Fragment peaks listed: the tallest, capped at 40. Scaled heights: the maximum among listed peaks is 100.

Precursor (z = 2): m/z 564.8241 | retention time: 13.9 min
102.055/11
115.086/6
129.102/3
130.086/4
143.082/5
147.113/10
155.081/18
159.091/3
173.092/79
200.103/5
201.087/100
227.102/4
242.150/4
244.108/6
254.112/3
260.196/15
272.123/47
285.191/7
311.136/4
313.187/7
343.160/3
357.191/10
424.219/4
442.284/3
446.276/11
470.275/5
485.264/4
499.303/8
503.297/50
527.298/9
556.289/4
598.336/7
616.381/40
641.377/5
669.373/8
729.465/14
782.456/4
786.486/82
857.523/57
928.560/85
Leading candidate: AEAAGLIGWLK
Confidence: firm
Elemental formula: C53H85N13O14
Calculated mass: 1127.6339 Da
Error: -0.2 ppm
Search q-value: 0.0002
Peaks accounted for:
147.113: y1
260.196: y2
446.276: y3
503.297: y4
616.381: y5
729.465: y6
786.486: y7
857.523: y8
928.560: y9
201.087: b2
272.123: b3
343.160: b4
129.102: y1-18
130.086: y1-17
254.112: b3-18
173.092: a2
115.086: internal-AA-28
143.082: internal-AA
200.103: internal-AAG
242.150: internal-AGL
244.108: internal-GW
313.187: internal-AAGL
357.191: internal-IGW
470.275: internal-LIGW
102.055: imm. E
159.091: imm. W

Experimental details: The peptides come from proteins digested with trypsin. The instrument used was Orbitrap Fusion Lumos.